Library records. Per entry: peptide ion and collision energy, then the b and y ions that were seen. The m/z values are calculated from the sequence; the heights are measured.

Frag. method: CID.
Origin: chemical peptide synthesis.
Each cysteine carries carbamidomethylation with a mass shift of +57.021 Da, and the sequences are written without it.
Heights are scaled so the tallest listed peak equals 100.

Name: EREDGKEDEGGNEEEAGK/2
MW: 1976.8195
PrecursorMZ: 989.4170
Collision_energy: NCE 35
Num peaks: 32
404.214 2 y4+
415.194 2 b3+
530.221 49 b4+
533.257 23 y5+
587.242 4 b5+
601.750 2 b11++
662.299 2 y6+
715.337 9 b6+
776.342 2 y7+
782.324 2 y15++
787.814 5 b14++
833.364 5 y8+
844.380 9 b7+
846.845 13 y16++
890.385 33 y9+
916.364 39 b17++
924.896 12 y17++
959.406 100 b8+
1019.428 59 y10+
1088.449 17 b9+
1134.455 25 y11+
1145.471 11 b10+
1202.492 14 b11+
1263.497 16 y12+
1316.535 3 b12+
1445.578 12 b13+
1448.614 79 y14+
1563.641 3 y15+
1574.620 6 b14+
1703.663 6 b15+
1774.700 1 b16+
1831.721 1 b17+

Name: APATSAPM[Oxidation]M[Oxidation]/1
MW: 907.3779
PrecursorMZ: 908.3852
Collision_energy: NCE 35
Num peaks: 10
313.089 4 y2+
410.141 100 y3+
428.214 1 b5+
481.179 18 y4+
499.251 13 b6+
568.211 3 y5+
669.258 7 y6+
740.295 3 y7+
743.339 12 b8+
837.348 2 y8+

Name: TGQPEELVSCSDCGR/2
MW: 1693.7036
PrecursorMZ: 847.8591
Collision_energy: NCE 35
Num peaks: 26
287.135 3 b3+
392.171 14 y3+
421.150 1 y7++
470.684 2 y8++
507.198 3 y4+
513.230 2 b5+
591.748 2 y10++
594.230 13 y5+
642.273 7 b6+
704.795 100 y12++
754.261 23 y6+
755.357 20 b7+
768.825 9 y13++
797.335 1 y14++
841.293 57 y7+
854.425 3 b8+
940.361 32 y8+
941.457 14 b9+
1053.445 19 y9+
1101.488 4 b10+
1182.488 11 y10+
1188.520 3 b11+
1303.547 5 b12+
1311.530 3 y11+
1408.583 49 y12+
1463.578 1 b13+

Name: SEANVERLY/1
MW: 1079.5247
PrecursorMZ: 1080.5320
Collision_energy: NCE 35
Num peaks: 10
402.162 2 b4+
451.266 18 y3+
501.230 4 b5+
580.309 2 y4+
630.273 2 b6+
679.377 3 y5+
786.374 46 b7+
793.420 3 y6+
864.457 100 y7+
899.458 17 b8+

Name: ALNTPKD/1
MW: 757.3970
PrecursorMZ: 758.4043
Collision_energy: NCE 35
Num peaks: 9
262.140 9 y2+
299.171 2 b3+
359.193 100 y3+
400.219 10 b4+
460.240 13 y4+
497.272 3 b5+
574.283 18 y5+
625.367 4 b6+
687.367 4 y6+

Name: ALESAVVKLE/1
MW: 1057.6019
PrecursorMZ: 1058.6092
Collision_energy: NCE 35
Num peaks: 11
389.239 5 y3+
472.240 5 b5+
488.308 7 y4+
571.309 22 b6+
587.376 2 y5+
658.413 1 y6+
670.377 25 b7+
745.445 5 y7+
798.472 7 b8+
874.488 2 y8+
911.556 100 b9+

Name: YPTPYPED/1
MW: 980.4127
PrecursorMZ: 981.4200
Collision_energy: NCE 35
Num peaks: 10
360.140 100 y3+
362.171 5 b3+
459.224 5 b4+
523.203 13 y4+
620.256 80 y5+
622.287 53 b5+
719.340 2 b6+
721.304 25 y6+
818.357 12 y7+
848.383 26 b7+

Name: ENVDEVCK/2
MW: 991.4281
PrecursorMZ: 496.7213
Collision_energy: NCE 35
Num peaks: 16
147.113 13 y1+
244.093 9 b2+
307.143 65 y2+
325.644 44 y5++
343.161 7 b3+
375.179 16 y6++
406.212 57 y3+
432.200 3 y7++
458.188 3 b4+
535.254 39 y4+
587.231 4 b5+
650.281 100 y5+
686.299 7 b6+
749.350 20 y6+
846.330 16 b7+
863.393 20 y7+

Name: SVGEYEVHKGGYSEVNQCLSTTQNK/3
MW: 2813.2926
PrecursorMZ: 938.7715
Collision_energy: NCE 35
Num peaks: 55
373.172 6 b4+
389.214 4 y3+
451.206 6 b8++
476.232 4 y8++
490.262 33 y4+
536.235 8 b5+
540.261 6 y9++
543.764 14 b10++
572.275 6 b11++
591.310 33 y5+
597.283 6 y10++
646.817 10 y11++
653.807 8 b12++
665.278 24 b6+
678.342 88 y6+
697.323 16 b13++
711.338 10 y12++
754.854 20 y13++
761.844 55 b14++
764.346 16 b7+
791.426 57 y7+
811.378 78 b15++
836.386 18 y14++
864.896 20 y15++
868.400 76 b16++
893.407 45 y16++
901.405 63 b8+
951.456 55 y8+
957.455 55 y17++
1012.444 27 b18++
1025.984 73 y18++
1029.500 29 b9+
1068.986 12 b19++
1079.515 39 y9+
1086.521 14 b10+
1112.502 49 b20++
1140.040 27 y20++
1143.543 8 b11+
1163.026 6 b21++
1193.558 100 y10+
1213.550 51 b22++
1221.571 57 y21++
1277.579 43 b23++
1286.093 6 y22++
1292.626 31 y11+
1306.606 61 b12+
1334.601 24 b24++
1393.638 4 b13+
1421.669 10 y12+
1508.701 6 y13+
1522.681 8 b14+
1621.749 8 b15+
1735.792 2 b16+
1785.807 4 y16+
1863.851 2 b17+

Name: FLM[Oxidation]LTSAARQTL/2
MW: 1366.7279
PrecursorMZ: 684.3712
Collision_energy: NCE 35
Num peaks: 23
233.150 6 y2+
261.160 4 b2+
361.208 4 y3+
408.195 15 b3+
504.271 2 b9++
517.309 22 y4+
521.279 7 b4+
554.295 10 y10++
568.300 17 b10++
588.346 25 y5+
610.837 16 y11++
618.824 100 b11++
622.327 16 b5+
659.383 14 y6+
709.359 3 b6+
746.416 31 y7+
780.396 7 b7+
847.463 23 y8+
851.433 9 b8+
960.547 16 y9+
1007.534 22 b9+
1107.583 7 y10+
1135.593 15 b10+

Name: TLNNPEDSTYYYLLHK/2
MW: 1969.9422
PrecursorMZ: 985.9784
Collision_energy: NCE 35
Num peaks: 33
215.139 3 b2+
329.182 9 b3+
397.256 19 y3+
443.225 8 b4+
510.340 100 y4+
540.278 11 b5+
651.822 3 y10++
669.320 22 b6+
673.403 37 y5+
716.343 1 y11++
764.870 22 y12++
784.347 9 b7+
821.891 10 y13++
836.466 77 y6+
871.379 8 b8+
878.912 38 y14++
912.926 7 b15++
935.455 4 y15++
972.427 7 b9+
999.530 40 y7+
1100.578 21 y8+
1135.490 31 b10+
1187.609 30 y9+
1298.554 18 b11+
1302.636 35 y10+
1431.679 38 y11+
1461.617 45 b12+
1528.732 46 y12+
1574.701 11 b13+
1642.775 23 y13+
1687.785 5 b14+
1756.818 9 y14+
1824.844 3 b15+

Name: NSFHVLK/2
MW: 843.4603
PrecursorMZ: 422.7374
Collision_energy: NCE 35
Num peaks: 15
147.113 17 y1+
202.082 25 b2+
243.608 25 b4++
260.197 25 y2+
293.143 8 b5++
322.200 17 y5++
349.151 33 b3+
359.265 33 y3+
365.716 92 y6++
486.210 17 b4+
496.324 33 y4+
585.278 25 b5+
643.393 100 y5+
698.362 50 b6+
730.425 25 y6+

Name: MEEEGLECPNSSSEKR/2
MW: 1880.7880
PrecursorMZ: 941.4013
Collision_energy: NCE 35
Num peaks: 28
303.214 7 y2+
390.133 8 b3+
452.728 3 y8++
519.289 9 y4+
532.743 6 y9++
606.321 10 y5+
653.806 2 y11++
682.317 21 y12++
689.281 6 b6+
693.353 13 y6+
746.838 14 y13++
807.396 4 y7+
811.360 34 y14++
818.324 12 b7+
875.881 7 y15++
904.448 93 y8+
978.354 14 b8+
1064.479 100 y9+
1189.450 2 b10+
1193.521 57 y10+
1276.482 3 b11+
1306.606 11 y11+
1363.627 20 y12+
1450.546 3 b13+
1492.670 5 y13+
1579.589 3 b14+
1621.712 2 y14+
1707.684 4 b15+

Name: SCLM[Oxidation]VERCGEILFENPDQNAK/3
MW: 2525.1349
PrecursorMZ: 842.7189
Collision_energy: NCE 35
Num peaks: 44
332.193 8 y3+
361.154 2 b3+
446.704 2 b7++
458.212 2 y8++
460.251 6 y4+
508.189 2 b4+
531.746 4 y9++
555.230 4 b9++
575.278 6 y5+
588.288 13 y10++
607.258 4 b5+
619.752 30 b10++
644.830 6 y11++
672.331 60 y6+
676.294 64 b11++
709.352 8 y12++
732.836 79 b12++
736.300 13 b6+
737.862 15 y13++
786.374 92 y7+
806.370 57 b13++
817.878 4 y14++
870.891 100 b14++
892.402 6 b7+
895.928 4 y15++
915.417 40 y8+
927.913 75 b15++
960.449 2 y16++
976.439 8 b16++
1009.984 9 y17++
1033.953 8 b17++
1052.432 4 b8+
1062.485 45 y9+
1083.501 4 y18++
1097.982 17 b18++
1109.454 6 b9+
1140.043 6 y19++
1155.003 9 b19++
1175.569 11 y10+
1190.522 30 b20++
1238.496 6 b10+
1288.653 4 y11+
1351.580 11 b11+
1464.664 8 b12+